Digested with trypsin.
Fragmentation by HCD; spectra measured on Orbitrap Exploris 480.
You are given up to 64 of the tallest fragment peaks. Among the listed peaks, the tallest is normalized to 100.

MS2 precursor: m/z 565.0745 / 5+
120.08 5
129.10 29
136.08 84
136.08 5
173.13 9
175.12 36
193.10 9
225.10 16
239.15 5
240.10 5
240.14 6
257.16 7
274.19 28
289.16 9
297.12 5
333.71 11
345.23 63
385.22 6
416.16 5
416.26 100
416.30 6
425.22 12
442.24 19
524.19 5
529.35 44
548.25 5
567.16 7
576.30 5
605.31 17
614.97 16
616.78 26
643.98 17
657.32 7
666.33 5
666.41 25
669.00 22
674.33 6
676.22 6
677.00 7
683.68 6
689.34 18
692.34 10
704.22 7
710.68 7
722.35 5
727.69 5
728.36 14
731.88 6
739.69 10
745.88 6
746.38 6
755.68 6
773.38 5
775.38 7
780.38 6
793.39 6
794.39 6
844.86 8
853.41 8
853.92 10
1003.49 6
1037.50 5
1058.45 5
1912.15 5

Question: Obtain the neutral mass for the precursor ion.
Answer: That works out to 2820.336 Da: (m/z − 1.00728) × 5.

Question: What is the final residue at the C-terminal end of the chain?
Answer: R = arginine.

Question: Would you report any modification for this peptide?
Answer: Yes. Reportable: trioxidation on C18.

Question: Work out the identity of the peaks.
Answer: 120.08 = imm(F) | 136.08 = imm(Y) | 175.12 = y1 | 225.10 = internal SH | 239.15 = b2-H2O | 240.14 = b2-NH3 | 257.16 = b2 | 274.19 = y2 | 333.71 = y6++ | 345.23 = y3 | 385.22 = b3 | 416.16 = internal HYD | 416.26 = y4 | 425.22 = b4-NH3 | 442.24 = b4 | 529.35 = y5 | 548.25 = y9++ | 567.16 = internal HYDC(+47.98) | 576.30 = b15+++ | 605.31 = b5 | 614.97 = y15+++ | 616.78 = y10++ | 643.98 = y16+++ | 657.32 = y11-H2O++ | 666.41 = y6 | 669.00 = b17+++ | 674.33 = b6-H2O | 677.00 = y17+++ | 689.34 = b12++ | 692.34 = b6 | 710.68 = y18+++ | 739.69 = y19+++ | 745.88 = b13++ | 746.38 = b13++ iso1 | 775.38 = b7-H2O | 793.39 = b7 | 853.41 = y14++ | 853.92 = y14++ iso1

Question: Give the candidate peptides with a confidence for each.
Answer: KQQGYSTVSHFNIVHYDC(+47.98)HLAAVR
Confidence: 85%